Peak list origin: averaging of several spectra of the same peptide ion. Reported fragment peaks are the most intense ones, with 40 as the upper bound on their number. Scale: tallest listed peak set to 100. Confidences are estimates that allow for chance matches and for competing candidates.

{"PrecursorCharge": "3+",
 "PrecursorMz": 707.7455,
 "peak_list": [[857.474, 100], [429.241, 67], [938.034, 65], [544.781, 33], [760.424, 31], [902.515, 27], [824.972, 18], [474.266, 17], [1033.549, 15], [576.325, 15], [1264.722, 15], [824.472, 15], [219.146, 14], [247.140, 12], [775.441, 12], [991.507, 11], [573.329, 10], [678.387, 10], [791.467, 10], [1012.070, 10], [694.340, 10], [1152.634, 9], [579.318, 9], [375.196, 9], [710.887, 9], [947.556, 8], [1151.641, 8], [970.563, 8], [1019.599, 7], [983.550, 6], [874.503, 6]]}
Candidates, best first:
1) VFAGVVKPQGPAIPPFIEVR	99%
Mods: none
Molecular formula: C102H161N25O24
Matched intensity: 77%
Bond coverage: 10 of 19
Residues the ladder does not order: V1-F2, P8-G10, P11-A12, P15-R20
What each peak is: y7 857.474, y7^2+ 429.241, y18^2+ 938.034, y6 760.424, y17^2+ 902.515, y15^2+ iso1 824.972, b5 474.266, b12^2+ 576.325, b13 1264.722, y15^2+ 824.472, a2 219.146, b2 247.140, b6 573.329, b12 iso1 1152.634, b4 375.196, y13^2+ 710.887, b12 1151.641, y8 970.563, b10 983.550

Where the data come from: This sample is of Zea mays origin. The fragmentation method was CID.